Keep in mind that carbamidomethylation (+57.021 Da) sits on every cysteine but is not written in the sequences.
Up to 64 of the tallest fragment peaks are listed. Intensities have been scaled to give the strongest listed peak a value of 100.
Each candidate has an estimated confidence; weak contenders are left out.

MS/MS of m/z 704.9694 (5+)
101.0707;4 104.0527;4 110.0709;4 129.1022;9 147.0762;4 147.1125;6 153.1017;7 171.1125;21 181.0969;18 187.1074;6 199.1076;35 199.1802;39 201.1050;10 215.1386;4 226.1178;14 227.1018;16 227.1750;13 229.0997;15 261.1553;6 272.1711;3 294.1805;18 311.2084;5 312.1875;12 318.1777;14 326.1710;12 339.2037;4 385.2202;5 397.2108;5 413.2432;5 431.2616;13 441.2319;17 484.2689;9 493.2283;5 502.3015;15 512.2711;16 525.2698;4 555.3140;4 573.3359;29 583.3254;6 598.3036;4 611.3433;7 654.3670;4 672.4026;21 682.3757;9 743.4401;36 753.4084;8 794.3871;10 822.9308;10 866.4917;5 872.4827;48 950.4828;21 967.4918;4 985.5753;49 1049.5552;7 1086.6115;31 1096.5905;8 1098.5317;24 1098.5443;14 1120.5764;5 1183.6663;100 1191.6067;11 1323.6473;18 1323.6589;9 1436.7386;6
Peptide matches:
1. MPYLSHQQLPAGILPMVPEVAQAVGVSQGHHTK - strong, 90%
Modified residues: none; Monoisotopic mass: 3519.8119 Da; Precursor mass error: -0.4 ppm; Explained intensity: 18%; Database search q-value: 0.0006; Stretches of unproven order: M1-P2, Y3-Q8, A11-G12, L14-V17, P18-Q22, G25-V26, S27-H30, H31-T32
Fragment ions:
101.0707;4 [imm. Q] 104.0527;4 [imm. M] 110.0709;4 [imm. H] 129.1022;9 [y1-H2O] 147.0762;4 [?] 147.1125;6 [y1] 153.1017;7 [?] 171.1125;21 [?] 181.0969;18 [?] 187.1074;6 [?] 199.1076;35 [?] 199.1802;39 [?] 201.1050;10 [a2] 215.1386;4 [?] 226.1178;14 [?] 227.1018;16 [?] 227.1750;13 [?] 229.0997;15 [b2] 261.1553;6 [?] 272.1711;3 [?] 294.1805;18 [?] 311.2084;5 [?] 312.1875;12 [?] 318.1777;14 [?] 326.1710;12 [?] 339.2037;4 [?] 385.2202;5 [y3] 397.2108;5 [?] 413.2432;5 [?] 431.2616;13 [?] 441.2319;17 [?] 484.2689;9 [?] 493.2283;5 [b8++] 502.3015;15 [?] 512.2711;16 [?] 525.2698;4 [y10++] 555.3140;4 [?] 573.3359;29 [?] 583.3254;6 [?] 598.3036;4 [b10++] 611.3433;7 [?] 654.3670;4 [?] 672.4026;21 [?] 682.3757;9 [?] 743.4401;36 [?] 753.4084;8 [?] 794.3871;10 [y7] 822.9308;10 [y16++] 866.4917;5 [?] 872.4827;48 [?] 950.4828;21 [y9] 967.4918;4 [?] 985.5753;49 [?] 1049.5552;7 [y10] 1086.6115;31 [?] 1096.5905;8 [?] 1098.5317;24 [?] 1098.5443;14 [b9] 1120.5764;5 [y11] 1183.6663;100 [?] 1191.6067;11 [?] 1323.6473;18 [b12] 1323.6589;9 [?] 1436.7386;6 [b13]

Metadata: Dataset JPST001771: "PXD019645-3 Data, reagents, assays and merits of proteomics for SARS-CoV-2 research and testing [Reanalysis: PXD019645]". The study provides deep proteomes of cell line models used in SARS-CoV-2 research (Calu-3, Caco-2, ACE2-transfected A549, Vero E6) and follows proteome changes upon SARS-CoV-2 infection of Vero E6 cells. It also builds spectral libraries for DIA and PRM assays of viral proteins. Sample conditions: material: cells. Digest: trypsin. The mass spectrometer used for acquisition was Orbitrap Fusion Lumos.